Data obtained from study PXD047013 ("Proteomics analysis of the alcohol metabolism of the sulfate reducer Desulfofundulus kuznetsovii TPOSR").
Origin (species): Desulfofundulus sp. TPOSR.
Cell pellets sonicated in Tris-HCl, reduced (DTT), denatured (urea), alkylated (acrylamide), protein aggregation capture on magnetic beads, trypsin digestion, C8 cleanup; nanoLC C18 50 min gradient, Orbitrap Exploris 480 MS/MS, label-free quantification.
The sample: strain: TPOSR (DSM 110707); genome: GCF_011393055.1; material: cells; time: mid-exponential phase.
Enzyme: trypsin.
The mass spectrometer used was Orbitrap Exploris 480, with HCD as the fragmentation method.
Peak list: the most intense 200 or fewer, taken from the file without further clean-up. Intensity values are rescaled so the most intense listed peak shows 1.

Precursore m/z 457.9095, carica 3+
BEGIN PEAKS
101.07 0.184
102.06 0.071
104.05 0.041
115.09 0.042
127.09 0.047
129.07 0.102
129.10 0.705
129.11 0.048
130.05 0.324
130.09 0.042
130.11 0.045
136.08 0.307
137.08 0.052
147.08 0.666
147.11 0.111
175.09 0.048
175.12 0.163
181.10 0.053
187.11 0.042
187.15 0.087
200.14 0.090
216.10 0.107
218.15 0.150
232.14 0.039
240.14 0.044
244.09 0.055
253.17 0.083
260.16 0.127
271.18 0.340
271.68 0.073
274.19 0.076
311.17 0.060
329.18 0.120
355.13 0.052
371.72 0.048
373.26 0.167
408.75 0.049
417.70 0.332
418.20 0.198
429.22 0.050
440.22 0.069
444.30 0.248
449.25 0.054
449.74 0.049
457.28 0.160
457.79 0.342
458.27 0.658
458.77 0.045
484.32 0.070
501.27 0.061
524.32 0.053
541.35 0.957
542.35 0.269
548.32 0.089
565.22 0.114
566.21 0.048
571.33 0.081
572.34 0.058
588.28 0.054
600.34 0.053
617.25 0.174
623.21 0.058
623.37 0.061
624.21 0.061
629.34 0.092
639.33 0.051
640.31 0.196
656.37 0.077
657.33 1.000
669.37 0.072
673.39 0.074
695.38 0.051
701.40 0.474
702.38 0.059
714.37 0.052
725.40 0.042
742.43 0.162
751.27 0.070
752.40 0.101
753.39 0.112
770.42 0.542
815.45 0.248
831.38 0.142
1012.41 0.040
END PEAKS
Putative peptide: AKEMQQDPAVVR
Assignment confidence: 99%
PTMs: none; Chemical formula: C57H98N18O19S; Calculated monoisotopic mass: 1370.6976 Da; Precursor mass error: +6.6 ppm; Explained intensity: 24%; Cleavages seen: 8 of 11; Protein: Trigger factor (tig, A0A1M6IYP4); Precursor neutral mass: 1370.707 Da; Order not fixed by the main ion series: A1-K2, E3-Q5
Identified fragments: {"101.07": "Q immonium", "102.06": "E immonium", "104.05": "M immonium", "129.11": "R immonium", "175.12": "y1", "200.14": "b2", "271.18": "y5^2", "271.68": "y5^2 M+1", "274.19": "y2", "311.17": "b3-H2O", "373.26": "y3", "444.30": "y4", "524.32": "y5-NH3", "541.35": "y5", "542.35": "y5 M+1", "588.28": "b5", "656.37": "y6", "831.38": "b7"}